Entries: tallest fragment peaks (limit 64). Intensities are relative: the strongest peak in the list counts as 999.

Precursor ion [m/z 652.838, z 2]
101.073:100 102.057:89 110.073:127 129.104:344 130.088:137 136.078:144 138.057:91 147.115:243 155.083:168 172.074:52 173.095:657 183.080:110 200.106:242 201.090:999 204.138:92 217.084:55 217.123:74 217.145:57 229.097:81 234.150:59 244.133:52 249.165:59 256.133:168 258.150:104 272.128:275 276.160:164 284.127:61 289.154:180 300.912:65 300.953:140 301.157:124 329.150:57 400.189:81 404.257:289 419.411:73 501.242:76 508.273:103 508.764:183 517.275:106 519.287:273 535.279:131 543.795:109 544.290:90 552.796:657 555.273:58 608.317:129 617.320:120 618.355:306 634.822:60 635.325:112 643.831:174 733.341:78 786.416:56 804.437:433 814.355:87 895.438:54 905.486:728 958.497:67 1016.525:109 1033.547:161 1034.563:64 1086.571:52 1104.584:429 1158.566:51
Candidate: AEAQTWVDKEK
Estimated probability: 0.99
Mods: none; Elemental formula: C57H89N15O20; Precursor neutral mass: 1303.661 Da
What each peak is: immonium Q = 101.073, immonium E = 102.057, y1-H2O = 129.104, y1-NH3 = 130.088, y1 = 147.115, a2 = 173.095, b2-H2O = 183.080, int AQ = 200.106, b2 = 201.090, a3 = 244.133, y2-H2O = 258.150, b3 = 272.128, y2 = 276.160, int AQT = 301.157, int EAQ = 329.150, b4 = 400.189, y3 = 404.257, b5 = 501.242, y8-H2O^2+ = 508.273, y8-NH3^2+ = 508.764, y8^2+ = 517.275, y4 = 519.287, y9-H2O^2+ = 543.795, y9^2+ = 552.796, y10-H2O^2+ = 608.317, y10^2+ = 617.320, y5 = 618.355, p-H2O^2+ = 643.831, y6 = 804.437, y7 = 905.486, y8-NH3 = 1016.525, y8 = 1033.547, y9-H2O = 1086.571, y9 = 1104.584, b10 = 1158.566

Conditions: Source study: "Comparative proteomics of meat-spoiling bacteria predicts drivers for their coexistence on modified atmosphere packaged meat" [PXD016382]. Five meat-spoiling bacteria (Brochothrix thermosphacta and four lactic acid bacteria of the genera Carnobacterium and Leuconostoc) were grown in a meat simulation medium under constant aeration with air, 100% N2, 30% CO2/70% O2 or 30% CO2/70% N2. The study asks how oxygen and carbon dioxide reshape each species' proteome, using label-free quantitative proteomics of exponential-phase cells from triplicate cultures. Sample conditions: material: bacterial cells; medium: meat simulation medium; time: exponential growth phase. The proteins were cleaved with trypsin. Note that the data were acquired on Q Exactive HF-X with HCD fragmentation.